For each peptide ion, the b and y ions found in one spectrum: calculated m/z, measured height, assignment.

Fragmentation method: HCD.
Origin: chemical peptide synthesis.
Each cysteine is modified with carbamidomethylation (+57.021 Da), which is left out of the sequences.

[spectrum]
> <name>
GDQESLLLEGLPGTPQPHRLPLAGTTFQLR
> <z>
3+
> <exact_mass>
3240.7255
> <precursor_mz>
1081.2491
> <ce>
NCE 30
173.056:2 b2
175.119:8 y1
288.203:1 y2
301.114:7 b3
416.262:1 y3
430.157:5 b4
517.189:4 b5
563.330:1 y4
630.273:8 b6
686.907:2 y12(2+)
743.357:9 b7
803.962:9 y14(2+)
822.447:2 y7
856.441:3 b8
867.992:1 y15(2+)
893.484:2 y8
916.518:17 y16(2+)
967.042:1 y17(2+)
985.484:2 b9
995.553:5 y18(2+)
1042.505:3 b10
1044.079:100 y19(2+)
1100.621:9 y20(2+)
1103.621:10 y10
1129.132:52 y21(2+)
1155.589:2 b11
1193.653:39 y22(2+)
1216.705:3 y11
1250.195:42 y23(2+)
1306.737:27 y24(2+)
1363.279:7 y25(2+)
1406.795:6 y26(2+)
1471.317:3 y27(2+)

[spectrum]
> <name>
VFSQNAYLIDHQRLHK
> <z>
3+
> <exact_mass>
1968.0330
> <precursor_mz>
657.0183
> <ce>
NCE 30
147.113:5 y1
247.144:19 b2
284.172:5 y2
334.176:3 b3
397.256:1 y3
409.741:5 y6(2+)
462.235:1 b4
523.796:2 y8(2+)
553.357:2 y4
580.338:2 y9(2+)
661.870:13 y10(2+)
681.415:3 y5
697.389:13 y11(2+)
754.410:27 y12(2+)
818.474:24 y6
861.955:100 y14(2+)
933.501:8 y7
935.490:24 y15(2+)
1046.585:5 y8
1159.669:4 y9
1322.733:3 y10

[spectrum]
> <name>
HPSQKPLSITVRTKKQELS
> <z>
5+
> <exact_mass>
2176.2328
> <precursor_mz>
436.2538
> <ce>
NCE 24
106.050:54 y1
110.071:45 H immonium
235.119:20 b2
289.656:4 b5(2+)
322.151:5 b3
338.182:5 b6(2+)
394.724:9 b7(2+)
434.930:4 y11(3+)
450.210:15 b4
495.291:7 y8(2+)
501.635:5 y13(3+)
533.986:100 y14(3+)
544.825:7 y9(2+)
578.305:8 b5
595.349:22 y10(2+)
651.891:21 y11(2+)
695.407:15 y12(2+)
751.949:5 y13(2+)

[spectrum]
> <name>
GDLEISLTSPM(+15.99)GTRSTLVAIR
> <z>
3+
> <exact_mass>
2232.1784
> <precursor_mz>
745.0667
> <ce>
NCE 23
175.119:2 y1
286.140:9 b3
415.182:20 b4
528.266:10 b5
615.298:5 b6
659.369:16 y12(2+)
702.885:28 y13(2+)
728.383:4 b7
753.409:58 y14(2+)
809.951:28 y15(2+)
829.430:2 b8
853.467:100 y16(2+)
910.009:42 y17(2+)
974.530:12 y18(2+)

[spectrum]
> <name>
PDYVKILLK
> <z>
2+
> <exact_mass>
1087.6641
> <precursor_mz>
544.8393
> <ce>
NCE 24
147.113:88 y1
213.087:100 b2
260.197:32 y2
373.281:19 y3
376.150:35 b3
438.799:51 y7(2+)
475.219:26 b4
486.365:27 y4
496.313:47 y8(2+)
603.314:23 b5
614.460:35 y5
713.528:32 y6
716.398:32 b6
876.592:59 y7
942.566:42 b8
991.619:34 y8

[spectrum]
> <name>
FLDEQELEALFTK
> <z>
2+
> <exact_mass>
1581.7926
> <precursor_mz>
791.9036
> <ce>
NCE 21
147.113:18 y1
248.160:21 y2
261.160:70 b2
376.187:34 b3
395.229:63 y3
505.229:27 b4
508.313:30 y4
579.350:23 y5
633.288:28 b5
661.827:16 y11(2+)
708.393:40 y6
718.369:19 y12(2+)
762.330:15 b6
821.477:47 y7
950.519:52 y8
1078.578:31 y9
1188.578:18 b10
1207.620:29 y10
1322.647:100 y11
1335.647:14 b11